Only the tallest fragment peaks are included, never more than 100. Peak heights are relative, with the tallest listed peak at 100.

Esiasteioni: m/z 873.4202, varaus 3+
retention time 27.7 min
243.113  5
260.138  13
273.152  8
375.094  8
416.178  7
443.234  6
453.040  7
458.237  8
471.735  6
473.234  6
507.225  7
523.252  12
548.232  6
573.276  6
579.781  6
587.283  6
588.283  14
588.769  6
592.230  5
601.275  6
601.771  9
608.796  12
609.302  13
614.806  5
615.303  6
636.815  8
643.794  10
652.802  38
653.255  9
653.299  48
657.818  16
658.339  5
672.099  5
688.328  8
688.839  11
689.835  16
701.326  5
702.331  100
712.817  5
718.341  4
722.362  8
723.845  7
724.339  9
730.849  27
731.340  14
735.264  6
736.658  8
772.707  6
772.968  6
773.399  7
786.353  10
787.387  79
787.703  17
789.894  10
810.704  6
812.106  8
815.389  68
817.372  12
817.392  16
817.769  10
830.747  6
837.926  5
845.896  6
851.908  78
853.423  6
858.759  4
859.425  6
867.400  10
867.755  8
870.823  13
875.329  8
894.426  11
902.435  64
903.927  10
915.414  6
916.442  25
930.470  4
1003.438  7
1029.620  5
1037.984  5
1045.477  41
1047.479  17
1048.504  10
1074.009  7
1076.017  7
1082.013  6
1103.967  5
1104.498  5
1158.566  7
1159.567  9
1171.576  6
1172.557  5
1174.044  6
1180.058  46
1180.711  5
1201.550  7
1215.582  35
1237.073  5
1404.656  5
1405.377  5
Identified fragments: 473.234 is y3, 718.341 is y6, 815.389 is y7, 916.442 is y8, 1045.477 is y9, 1158.566 is y10, 579.781 is y10²⁺, 1215.582 is y11, 1180.058 is y23²⁺, 260.138 is b2, 458.237 is b4, 859.425 is b8, 930.470 is b9, 523.252 is b10²⁺, 587.283 is b12²⁺, 652.802 is b13²⁺, 702.331 is b14²⁺, 730.849 is b15²⁺, 787.387 is b16²⁺, 851.908 is b17²⁺, 902.435 is b18²⁺, 701.326 is y6-NH3, 243.113 is b2-NH3, 643.794 is b13-H2O²⁺, 867.755 is precursor-NH3³⁺, 653.299 is b13²⁺ 13C, 1159.567 is y10 13C
Candidate: MKPTSGKEADGAMVGIETPTGSYYK 0.99
Chemical formula: C113H180N28O39S2 | Calculated monoisotopic mass: 2617.2404 Da | Precursor mass error: -0.6 ppm | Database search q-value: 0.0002 | Order taken from the database: M1-K2, P3-T4, S5-E8, G11-A12, T20-S22, Y23-K25

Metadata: Sample origin: Mycobacterium phage Bxb1. Highly purified mycobacteriophage Bxb1 particles were digested to identify the proteins associated with the phage particle. A single run of purified phage particles was analysed. Sample conditions: material: purified phage particles; extract: SDS lysate, S-trap tryptic digest. The proteins were cleaved with trypsin. Spectrometer: timsTOF Pro 2.